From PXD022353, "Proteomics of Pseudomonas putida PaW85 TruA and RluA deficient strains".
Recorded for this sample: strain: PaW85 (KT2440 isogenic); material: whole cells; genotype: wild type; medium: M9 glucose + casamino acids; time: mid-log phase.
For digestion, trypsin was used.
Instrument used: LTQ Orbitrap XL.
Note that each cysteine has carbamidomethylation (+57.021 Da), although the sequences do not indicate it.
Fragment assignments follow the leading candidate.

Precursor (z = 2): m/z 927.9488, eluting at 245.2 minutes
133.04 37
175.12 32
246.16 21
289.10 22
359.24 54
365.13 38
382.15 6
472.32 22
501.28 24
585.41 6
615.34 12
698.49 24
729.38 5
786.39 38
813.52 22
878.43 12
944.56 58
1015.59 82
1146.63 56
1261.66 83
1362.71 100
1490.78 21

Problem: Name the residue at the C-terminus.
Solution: Residue: arginine (R).

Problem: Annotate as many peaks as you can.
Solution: 175.12 is y(1) +R, 246.16 is y(2) +A, 359.24 is y(3) +L, 472.32 is y(4) +I, 585.41 is y(5) +L, 698.49 is y(6) +L, 813.52 is y(7) +D, 944.56 is y(8) +M, 1015.59 is y(9) +A, 1146.63 is y(10) +M, 1261.66 is y(11) +D, 1362.71 is y(12) +T, 1490.78 is y(13) +Q, 365.13 is b(3) +FGC, 289.10 is int(CQ), 133.04 is immonium C(cam)

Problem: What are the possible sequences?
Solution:
#1 FGCQTDMAMDLLILAR [confident]

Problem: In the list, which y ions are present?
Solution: y1, y2, y3, y4, y5, y6, y7, y8, y9, y10, y11, y12 and y13.